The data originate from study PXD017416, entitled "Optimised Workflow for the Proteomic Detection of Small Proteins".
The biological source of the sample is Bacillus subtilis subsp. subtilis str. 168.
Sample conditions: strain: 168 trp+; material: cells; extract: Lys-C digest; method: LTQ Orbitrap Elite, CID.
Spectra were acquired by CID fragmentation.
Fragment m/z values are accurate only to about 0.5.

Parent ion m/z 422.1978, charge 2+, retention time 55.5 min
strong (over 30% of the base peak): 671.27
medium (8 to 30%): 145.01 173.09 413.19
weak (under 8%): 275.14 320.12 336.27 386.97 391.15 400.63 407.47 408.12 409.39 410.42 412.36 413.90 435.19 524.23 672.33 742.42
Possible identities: {"TAFDFDK": "99%"}
PTMs: none; Elemental formula: C39H54N8O13; Precursor error: +0.0 ppm; Protein's organism: Bacillus subtilis
Fragment annotation: 145.01 [a2] | 173.09 [b2] | 320.12 [b3] | 409.39 [y3] | 413.19 [prec-H2O++] | 413.90 [prec-NH3++] | 435.19 [b4] | 524.23 [y4] | 671.27 [y5] | 672.33 [y5 iso1] | 742.42 [y6]